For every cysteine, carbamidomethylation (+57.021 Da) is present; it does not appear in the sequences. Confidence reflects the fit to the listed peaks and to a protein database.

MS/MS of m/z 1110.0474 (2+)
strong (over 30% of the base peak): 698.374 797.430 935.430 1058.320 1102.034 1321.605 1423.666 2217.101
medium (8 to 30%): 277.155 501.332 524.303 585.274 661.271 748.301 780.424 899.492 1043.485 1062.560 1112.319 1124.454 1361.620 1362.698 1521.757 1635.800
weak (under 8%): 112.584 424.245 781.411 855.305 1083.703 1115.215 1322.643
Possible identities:
* IEDNILVTDSGYENLTPTPK, 90%
Modifications: none
Formula: C97H155N23O36
Error: -9.1 ppm
Explained intensity: 30%
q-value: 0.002
Residues whose order the peaks leave open: I1-L6, D9-G11, E13-K20
Peak assignments: 899.492 y8+, 1062.560 y9+, 1321.605 y12+, 1521.757 y14+, 698.374 b6+, 797.430 b7+, 780.424 b7-NH3+

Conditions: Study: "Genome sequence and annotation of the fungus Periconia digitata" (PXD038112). Organism of origin: Periconia digitata. Sample conditions: strain: Y3 (CNCM I-4278); material: mycelium. Protease for the digest: trypsin. The measurements were made on timsTOF Pro.